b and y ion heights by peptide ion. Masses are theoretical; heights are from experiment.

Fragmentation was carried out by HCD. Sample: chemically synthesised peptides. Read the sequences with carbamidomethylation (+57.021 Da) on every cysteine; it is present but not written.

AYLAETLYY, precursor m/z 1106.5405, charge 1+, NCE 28
<pre>
182.081 : 1 "y1"
235.108 : 35 "b2"
345.145 : 34 "y2"
348.192 : 100 "b3"
419.229 : 51 "b4"
458.229 : 2 "y3"
548.271 : 31 "b5"
559.276 : 5 "y4"
649.319 : 76 "b6"
688.319 : 1 "y5"
762.403 : 35 "b7"
925.467 : 20 "b8"
</pre>

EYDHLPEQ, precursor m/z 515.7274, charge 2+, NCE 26
<pre>
147.076 : 100 "y1"
373.172 : 22 "y3"
545.199 : 13 "b4"
658.283 : 48 "b5"
738.342 : 13 "y6"
755.336 : 7 "b6"
884.378 : 38 "b7"
</pre>

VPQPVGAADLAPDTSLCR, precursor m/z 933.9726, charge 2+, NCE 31
<pre>
175.119 : 11 "y1"
197.128 : 26 "b2"
325.187 : 51 "b3"
335.150 : 3 "y2"
422.240 : 25 "b4"
448.234 : 2 "y3"
521.308 : 15 "b5"
535.266 : 3 "y4"
578.330 : 2 "b6"
636.313 : 49 "y5"
649.367 : 4 "b7"
720.404 : 2 "b8"
751.340 : 3 "y6"
771.883 : 35 "y15++"
835.431 : 9 "b9"
835.912 : 2 "y16++"
848.393 : 100 "y7"
884.438 : 22 "y17++"
919.430 : 47 "y8"
1019.552 : 8 "b11"
1032.514 : 41 "y9"
1147.541 : 26 "y10"
1218.578 : 27 "y11"
1289.615 : 13 "y12"
1346.637 : 43 "y13"
1445.705 : 4 "y14"
1542.758 : 33 "y15"
</pre>

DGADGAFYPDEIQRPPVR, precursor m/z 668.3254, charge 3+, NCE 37
<pre>
173.056 : 90 "b2"
175.119 : 39 "y1"
244.093 : 56 "b3"
359.120 : 12 "b4"
371.240 : 2 "y3"
376.730 : 1 "y6++"
416.141 : 4 "b5"
433.272 : 13 "y7++"
468.293 : 49 "y4"
487.178 : 5 "b6"
497.793 : 71 "y8++"
555.307 : 6 "y9++"
603.833 : 100 "y10++"
624.394 : 2 "y5"
634.247 : 2 "b7"
685.365 : 64 "y11++"
752.453 : 2 "y6"
758.899 : 74 "y12++"
794.418 : 18 "y13++"
822.928 : 54 "y14++"
865.537 : 2 "y7"
880.442 : 23 "y15++"
915.960 : 2 "y16++"
994.579 : 2 "y8"
1109.606 : 1 "y9"
1206.659 : 9 "y10"
</pre>

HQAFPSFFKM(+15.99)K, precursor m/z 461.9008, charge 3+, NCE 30
<pre>
147.113 : 4 "y1"
242.619 : 2 "b4++"
266.125 : 30 "b2"
285.159 : 7 "y4++"
291.145 : 5 "b5++"
294.148 : 19 "y2"
334.661 : 3 "b6++"
337.162 : 39 "b3"
358.694 : 7 "y5++"
422.243 : 13 "y3"
450.736 : 27 "y7++"
484.230 : 100 "b4"
524.270 : 3 "y8++"
569.312 : 26 "y4"
623.818 : 2 "y10++"
668.315 : 16 "b6"
716.380 : 18 "y5"
803.412 : 17 "y6"
815.383 : 5 "b7"
900.465 : 12 "y7"
962.452 : 2 "b8"
1047.533 : 2 "y8"
</pre>

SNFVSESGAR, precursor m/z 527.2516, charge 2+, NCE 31
<pre>
175.119 : 5 "y1"
202.082 : 56 "b2"
303.178 : 3 "y3"
349.151 : 31 "b3"
390.210 : 13 "y4"
426.714 : 1 "y8++"
448.219 : 2 "b4"
519.252 : 11 "y5"
606.284 : 100 "y6"
705.353 : 48 "y7"
852.421 : 31 "y8"
</pre>

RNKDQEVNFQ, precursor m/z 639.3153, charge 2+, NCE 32
<pre>
147.076 : 100 "y1"
271.151 : 10 "b2"
294.145 : 83 "y2"
386.191 : 14 "b6++"
399.246 : 9 "b3"
408.188 : 9 "y3"
435.725 : 31 "b7++"
492.746 : 40 "b8++"
514.273 : 57 "b4"
566.281 : 27 "b9++"
642.332 : 22 "b5"
771.374 : 65 "b6"
870.443 : 47 "b7"
984.486 : 94 "b8"
1131.554 : 15 "b9"
</pre>

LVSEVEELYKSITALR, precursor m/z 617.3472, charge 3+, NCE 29
<pre>
175.119 : 1 "y1"
213.160 : 14 "b2"
460.288 : 3 "y4"
573.372 : 1 "y5"
597.348 : 3 "y10++"
660.404 : 6 "y6"
661.869 : 5 "y11++"
711.404 : 10 "y12++"
775.925 : 6 "y13++"
788.499 : 4 "y7"
819.441 : 100 "y14++"
868.975 : 9 "y15++"
951.562 : 5 "y8"
1064.646 : 2 "y9"
1193.689 : 1 "y10"
1322.731 : 1 "y11"
</pre>

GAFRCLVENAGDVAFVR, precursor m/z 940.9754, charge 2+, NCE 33
<pre>
175.119 : 41 "y1"
274.187 : 3 "y2"
421.256 : 2 "y3"
432.235 : 13 "b4"
492.293 : 9 "y4"
559.774 : 3 "b10++"
591.361 : 100 "y5"
645.798 : 14 "b12++"
695.333 : 3 "b13++"
763.410 : 7 "y7"
804.419 : 9 "b7"
834.447 : 8 "y8"
876.946 : 3 "y15++"
933.461 : 21 "b8"
948.490 : 27 "y9"
1047.504 : 2 "b9"
1077.532 : 22 "y10"
1176.601 : 16 "y11"
1289.685 : 9 "y12"
1290.590 : 62 "b12"
1389.658 : 7 "b13"
1449.715 : 13 "y13"
1460.695 : 10 "b14"
1706.832 : 4 "b16"
</pre>

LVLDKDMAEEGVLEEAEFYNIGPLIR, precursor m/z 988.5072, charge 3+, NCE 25
<pre>
175.119 : 16 "y1"
213.160 : 9 "b2"
288.203 : 5 "y2"
326.244 : 2 "b3"
441.271 : 2 "b4"
498.340 : 81 "y4"
546.814 : 2 "y9++"
555.361 : 100 "y5"
569.366 : 1 "b5"
572.781 : 2 "b10++"
601.292 : 14 "b11++"
650.826 : 11 "b12++"
668.445 : 19 "y6"
684.393 : 3 "b6"
707.368 : 7 "b13++"
771.890 : 10 "b14++"
782.488 : 39 "y7"
815.433 : 6 "b7"
832.438 : 2 "y14++"
836.411 : 13 "b15++"
871.930 : 10 "b16++"
886.470 : 10 "b8"
936.451 : 15 "b17++"
945.552 : 43 "y8"
1009.985 : 5 "b18++"
1015.513 : 10 "b9"
1091.517 : 4 "b19++"
1092.620 : 33 "y9"
1144.555 : 10 "b10"
1148.538 : 7 "b20++"
1198.078 : 1 "y21++"
1201.577 : 12 "b11"
1205.080 : 18 "b21++"
1221.663 : 24 "y10"
1233.591 : 4 "b22++"
1292.700 : 15 "y11"
1300.645 : 24 "b12"
1376.181 : 2 "y24++"
1413.729 : 10 "b13"
1421.742 : 11 "y12"
1542.772 : 7 "b14"
1550.785 : 8 "y13"
1663.869 : 4 "y14"
1671.815 : 4 "b15"
1742.852 : 1 "b16"
1871.894 : 3 "b17"
</pre>

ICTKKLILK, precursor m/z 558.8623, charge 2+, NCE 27
<pre>
147.113 : 44 "y1"
260.197 : 28 "y2"
274.122 : 36 "b2"
373.281 : 8 "y3"
375.170 : 5 "b3"
422.305 : 5 "y7++"
429.267 : 9 "b7++"
485.810 : 14 "b8++"
486.365 : 5 "y4"
502.320 : 100 "y8++"
614.460 : 13 "y5"
631.360 : 9 "b5"
742.555 : 13 "y6"
744.444 : 19 "b6"
843.603 : 88 "y7"
857.528 : 39 "b7"
970.612 : 58 "b8"
1003.633 : 13 "y8"
</pre>

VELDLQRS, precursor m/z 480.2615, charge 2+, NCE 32
<pre>
229.118 : 48 "b2"
262.151 : 5 "y2"
342.202 : 2 "b3"
390.210 : 12 "y3"
457.229 : 1 "b4"
503.294 : 41 "y4"
618.321 : 48 "y5"
731.405 : 100 "y6"
860.447 : 35 "y7"
</pre>

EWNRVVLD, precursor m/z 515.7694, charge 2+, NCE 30
<pre>
134.045 : 21 "y1"
247.129 : 84 "y2"
293.640 : 4 "b4++"
343.174 : 18 "b5++"
346.197 : 3 "y3"
392.709 : 8 "b6++"
586.273 : 17 "b4"
601.367 : 3 "y5"
685.342 : 36 "b5"
715.410 : 41 "y6"
784.410 : 100 "b6"
897.494 : 11 "b7"
</pre>